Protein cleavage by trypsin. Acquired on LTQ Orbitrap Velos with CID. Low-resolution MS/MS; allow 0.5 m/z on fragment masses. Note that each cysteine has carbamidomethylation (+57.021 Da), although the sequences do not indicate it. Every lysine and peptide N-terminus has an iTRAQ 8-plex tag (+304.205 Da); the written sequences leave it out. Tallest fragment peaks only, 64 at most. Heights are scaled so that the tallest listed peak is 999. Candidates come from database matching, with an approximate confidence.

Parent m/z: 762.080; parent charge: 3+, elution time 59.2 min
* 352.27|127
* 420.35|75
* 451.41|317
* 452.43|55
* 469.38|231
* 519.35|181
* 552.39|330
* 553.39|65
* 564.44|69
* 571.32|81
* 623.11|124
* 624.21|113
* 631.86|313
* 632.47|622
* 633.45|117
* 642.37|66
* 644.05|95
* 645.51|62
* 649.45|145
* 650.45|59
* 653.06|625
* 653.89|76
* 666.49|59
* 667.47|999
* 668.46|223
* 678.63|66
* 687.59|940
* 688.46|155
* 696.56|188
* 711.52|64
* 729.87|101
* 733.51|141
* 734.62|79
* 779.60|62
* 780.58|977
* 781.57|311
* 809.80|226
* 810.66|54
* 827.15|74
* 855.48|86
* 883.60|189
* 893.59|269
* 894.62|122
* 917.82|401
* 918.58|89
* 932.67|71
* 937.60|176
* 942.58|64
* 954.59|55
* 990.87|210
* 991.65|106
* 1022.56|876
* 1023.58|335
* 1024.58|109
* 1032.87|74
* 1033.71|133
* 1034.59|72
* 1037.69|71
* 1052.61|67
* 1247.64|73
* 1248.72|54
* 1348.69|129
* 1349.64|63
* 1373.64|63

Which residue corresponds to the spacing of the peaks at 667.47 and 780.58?
That is a gap of 113.11, so it matches leucine or isoleucine (L/I) (residue mass 113.08).

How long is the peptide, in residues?
A total of 15 residues.

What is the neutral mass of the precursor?
2283.218 Da = 3 × (m/z − 1.00728).

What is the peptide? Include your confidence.
DVITCEPQGSLIDTK
Estimated confidence: 99%

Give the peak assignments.
451.41 is y(1), 552.39 is y(2), 667.47 is y(3), 780.58 is y(4), 893.59 is y(5), 1037.69 is y(7), 631.86 is y(9)^2+, 827.15 is y(12)^2+, 883.60 is y(13)^2+, 420.35 is b(1), 632.47 is b(3), 733.51 is b(4), 1022.56 is b(6), 1247.64 is b(8), 653.06 is b(9)^2+, 809.80 is b(12)^2+, 917.82 is b(14)^2+, 649.45 is y(3)-H2O, 623.11 is y(9)-H2O^2+, 644.05 is b(9)-H2O^2+, 519.35 is b(2) or y(7)^2+, 687.59 is b(10)-H2O^2+ or y(10)-H2O^2+, 696.56 is y(10)^2+ or b(10)^2+, 452.43 is y(1) M+1, 553.39 is y(2) M+1, 633.45 is b(3) M+1, 668.46 is y(3) M+1, 734.62 is b(4) M+1, 781.57 is y(4) M+1, 894.62 is y(5) M+1, 1023.58 is b(6) M+1, 1248.72 is b(8) M+1